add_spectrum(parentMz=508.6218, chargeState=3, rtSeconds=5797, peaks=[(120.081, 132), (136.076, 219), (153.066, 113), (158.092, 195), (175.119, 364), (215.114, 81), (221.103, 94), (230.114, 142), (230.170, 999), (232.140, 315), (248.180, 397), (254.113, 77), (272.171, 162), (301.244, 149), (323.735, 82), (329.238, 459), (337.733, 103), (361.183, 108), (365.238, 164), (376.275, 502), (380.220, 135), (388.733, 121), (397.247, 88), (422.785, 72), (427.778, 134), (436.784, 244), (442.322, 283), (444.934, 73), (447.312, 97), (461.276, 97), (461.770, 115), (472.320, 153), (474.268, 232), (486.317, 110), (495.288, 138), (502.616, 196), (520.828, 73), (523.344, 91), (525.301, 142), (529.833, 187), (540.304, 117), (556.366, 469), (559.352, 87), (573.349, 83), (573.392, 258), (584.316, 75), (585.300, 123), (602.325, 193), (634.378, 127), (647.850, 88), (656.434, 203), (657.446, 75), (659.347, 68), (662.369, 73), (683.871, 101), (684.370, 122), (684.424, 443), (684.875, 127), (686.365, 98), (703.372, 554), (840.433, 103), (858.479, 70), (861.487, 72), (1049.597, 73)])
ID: [+229.1629]-VLNQHTQLEGR
Estimated probability: 0.99
Alternative assignments: none close
PTMs: a TMT 6/10/11-plex tag on the N-terminus; Error: +1.1 ppm; Backbone bonds with an ion: 10 of 10; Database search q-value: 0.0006; Taxon: Homo sapiens; Precursor neutral mass: 1522.844 Da; Order not fixed by the main ion series: none
Peak annotations: y1-NH3 at 158.092, y1 at 175.119, y2-NH3 at 215.114, cleaved tag at 230.170, y2 at 232.140, a1 at 301.244, b1 at 329.238, y3 at 361.183, b2 at 442.322, b6(2+) at 461.770, y4 at 474.268, p-H2O(3+) at 502.616, b3 at 556.366, y5-H2O at 584.316, y5-NH3 at 585.300, y5 at 602.325, b4 at 684.424, y6 at 703.372, y7 at 840.433

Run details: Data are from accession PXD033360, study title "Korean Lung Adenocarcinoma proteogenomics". The sample analysed here came from Homo sapiens. Digest: trypsin. The instrument in this experiment was Q Exactive; ions were fragmented by HCD.